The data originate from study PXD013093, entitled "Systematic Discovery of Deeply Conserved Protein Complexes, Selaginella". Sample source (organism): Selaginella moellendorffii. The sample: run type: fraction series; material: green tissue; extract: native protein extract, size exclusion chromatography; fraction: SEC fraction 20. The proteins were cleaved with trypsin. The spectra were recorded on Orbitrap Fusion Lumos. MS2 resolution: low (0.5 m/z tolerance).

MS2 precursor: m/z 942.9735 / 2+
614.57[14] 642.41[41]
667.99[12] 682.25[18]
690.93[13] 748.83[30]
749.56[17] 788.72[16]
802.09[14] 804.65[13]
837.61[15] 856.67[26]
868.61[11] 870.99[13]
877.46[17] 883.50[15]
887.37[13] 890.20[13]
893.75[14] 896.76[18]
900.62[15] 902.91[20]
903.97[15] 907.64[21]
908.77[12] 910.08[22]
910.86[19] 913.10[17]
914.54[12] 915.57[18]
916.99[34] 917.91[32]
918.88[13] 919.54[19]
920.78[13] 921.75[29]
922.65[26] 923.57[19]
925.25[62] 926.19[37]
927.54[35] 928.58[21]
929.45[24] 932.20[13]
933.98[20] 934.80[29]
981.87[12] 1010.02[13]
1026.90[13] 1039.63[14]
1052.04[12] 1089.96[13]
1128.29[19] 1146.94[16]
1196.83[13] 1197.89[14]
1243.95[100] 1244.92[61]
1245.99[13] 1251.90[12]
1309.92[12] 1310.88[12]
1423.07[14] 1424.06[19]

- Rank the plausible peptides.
  FLEDHPGGDEVILSATGK (0.99)

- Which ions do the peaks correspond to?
  y13 = 1243.95; y13 13C = 1244.92; b5 = 642.41; y15++ = 748.83; y12 = 1146.94; y8 = 788.72; a5 = 614.57; b13 = 1423.07; b11 = 1196.83; y11 = 1089.96; b12 = 1309.92

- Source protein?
  Cytochrome b5 heme-binding domain-containing protein (SELMODRAFT_271829, D8SRW7), residues 33 to 50.

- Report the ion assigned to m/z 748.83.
  The ion observed at m/z 748.83 is y15++. It represents the last 15 residues (DHPGGDEVILSATGK), charge 2+.

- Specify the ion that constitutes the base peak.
  The annotation at m/z 1243.95 is y13, which stands for the last 13 residues (PGGDEVILSATGK), charge 1+.

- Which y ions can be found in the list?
  y8, y11, y12, y13 and y15.